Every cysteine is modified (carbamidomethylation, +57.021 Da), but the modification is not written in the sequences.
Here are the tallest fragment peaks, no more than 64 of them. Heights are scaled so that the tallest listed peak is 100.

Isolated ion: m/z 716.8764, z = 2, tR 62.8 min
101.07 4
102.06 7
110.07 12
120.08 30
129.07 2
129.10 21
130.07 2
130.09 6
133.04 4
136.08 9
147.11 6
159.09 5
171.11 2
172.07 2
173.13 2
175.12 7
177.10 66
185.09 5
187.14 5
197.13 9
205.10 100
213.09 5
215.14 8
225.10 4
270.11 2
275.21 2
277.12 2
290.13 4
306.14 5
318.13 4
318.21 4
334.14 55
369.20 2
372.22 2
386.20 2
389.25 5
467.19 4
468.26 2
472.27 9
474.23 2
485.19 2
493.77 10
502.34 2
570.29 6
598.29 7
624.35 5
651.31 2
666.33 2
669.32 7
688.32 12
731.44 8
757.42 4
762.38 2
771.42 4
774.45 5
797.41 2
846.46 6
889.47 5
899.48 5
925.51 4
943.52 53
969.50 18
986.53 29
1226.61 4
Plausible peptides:
- GFEIPDGGSALAK[+43.0058]K (prob. 0.90)
Formula: C63H101N17O21; Calculated monoisotopic mass: 1431.7358 Da; Precursor error: +1.7 ppm; Share of listed intensity explained: 62%; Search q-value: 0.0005; Protein match: C1q domain-containing protein (DPMN_163973, A0A9D4EUZ5); Organism: Dreissena polymorpha; Precursor neutral mass: 1431.738 Da; Order taken from the database: G1-F2, G7-A10
What each peak is: y1 = 147.11 | y2 = 318.21 | y3 = 389.25 | y4 = 502.34 | y8 = 774.45 | y9 = 889.47 | y10 = 986.53 | y10(2+) = 493.77 | b2 = 205.10 | b3 = 334.14 | y1-H2O = 129.10 | y1-NH3 = 130.09 | y3-NH3 = 372.22 | y8-NH3 = 757.42 | y10-NH3 = 969.50 | a2 = 177.10 | a3 = 306.14 | internal PD-CO = 185.09 | internal PD = 213.09 | internal PDG = 270.11 | internal FE = 277.12 | imm E = 102.06 | imm F = 120.08

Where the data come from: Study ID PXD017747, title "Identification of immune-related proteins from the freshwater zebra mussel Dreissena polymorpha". The sample under study is from Dreissena polymorpha. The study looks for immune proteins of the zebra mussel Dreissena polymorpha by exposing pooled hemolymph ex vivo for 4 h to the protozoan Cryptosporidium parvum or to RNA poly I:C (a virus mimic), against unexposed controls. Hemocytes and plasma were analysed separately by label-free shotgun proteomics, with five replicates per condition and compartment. Proteolytic enzyme: trypsin. Which instrument? Q Exactive HF.